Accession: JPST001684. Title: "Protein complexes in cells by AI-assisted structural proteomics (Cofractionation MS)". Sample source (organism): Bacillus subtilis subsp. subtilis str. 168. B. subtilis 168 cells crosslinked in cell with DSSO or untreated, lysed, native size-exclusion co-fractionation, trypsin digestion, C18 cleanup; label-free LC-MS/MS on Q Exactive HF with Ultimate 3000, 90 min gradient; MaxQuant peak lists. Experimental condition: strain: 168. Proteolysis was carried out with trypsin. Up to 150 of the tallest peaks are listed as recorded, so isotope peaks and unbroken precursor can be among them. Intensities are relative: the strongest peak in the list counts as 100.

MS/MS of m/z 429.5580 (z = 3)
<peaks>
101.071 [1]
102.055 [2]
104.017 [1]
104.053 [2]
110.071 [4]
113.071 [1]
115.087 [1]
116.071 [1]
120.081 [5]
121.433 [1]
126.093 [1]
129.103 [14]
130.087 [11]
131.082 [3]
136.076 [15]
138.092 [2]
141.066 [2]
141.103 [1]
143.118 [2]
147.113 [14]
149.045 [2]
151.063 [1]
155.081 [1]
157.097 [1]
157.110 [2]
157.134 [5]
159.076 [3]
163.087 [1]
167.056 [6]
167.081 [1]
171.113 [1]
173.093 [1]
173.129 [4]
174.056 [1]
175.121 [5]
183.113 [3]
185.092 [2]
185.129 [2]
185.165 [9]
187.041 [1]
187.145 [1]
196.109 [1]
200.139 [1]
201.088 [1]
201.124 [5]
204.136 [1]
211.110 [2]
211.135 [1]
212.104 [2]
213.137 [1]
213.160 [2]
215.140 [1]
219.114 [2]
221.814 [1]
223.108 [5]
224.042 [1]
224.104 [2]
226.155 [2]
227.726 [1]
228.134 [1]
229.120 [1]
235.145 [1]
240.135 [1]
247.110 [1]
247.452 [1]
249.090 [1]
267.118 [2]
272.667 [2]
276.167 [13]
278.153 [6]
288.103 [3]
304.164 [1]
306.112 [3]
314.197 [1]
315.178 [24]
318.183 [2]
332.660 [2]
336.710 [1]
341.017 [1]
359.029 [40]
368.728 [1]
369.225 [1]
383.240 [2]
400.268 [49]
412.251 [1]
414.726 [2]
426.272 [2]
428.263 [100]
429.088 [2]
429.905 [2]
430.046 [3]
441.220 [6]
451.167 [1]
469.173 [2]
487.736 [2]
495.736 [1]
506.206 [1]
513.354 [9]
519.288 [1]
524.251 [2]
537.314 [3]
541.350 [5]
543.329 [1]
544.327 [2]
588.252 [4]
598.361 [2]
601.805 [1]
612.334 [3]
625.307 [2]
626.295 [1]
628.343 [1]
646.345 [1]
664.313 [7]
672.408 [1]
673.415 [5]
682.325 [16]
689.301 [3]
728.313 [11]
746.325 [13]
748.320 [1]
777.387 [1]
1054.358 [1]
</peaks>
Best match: RTGLIGTM[+15.9949]YMK
Reliability: 0.99
Mods: oxidation on M8
Elemental formula: C55H95N15O16S2
Precursor error: -0.1 ppm
Bond coverage: 7 of 10
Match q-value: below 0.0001
Observed mass: 1285.652 Da
Fragment ions: 315.178 [b3] | 682.325 [y6-CH4SO] | 136.076 [immonium Y] | 147.113 [y1] | 129.103 [y1-H2O] | 746.325 [y6] | 728.313 [y6-H2O] | 130.087 [y1-NH3] | 513.354 [a5] | 278.153 [y2] | 441.220 [y3] | 541.350 [b5] | 588.252 [y4] | 288.103 [internal GTM[+15.9949]-H2O] | 689.301 [y5] | 306.112 [internal GTM[+15.9949]] | 104.053 [immonium M] | 469.173 [internal GTM[+15.9949]Y] | 414.726 [b8-H2O++] | 524.251 [y4-CH4SO] | 598.361 [b6] | 625.307 [y5-CH4SO]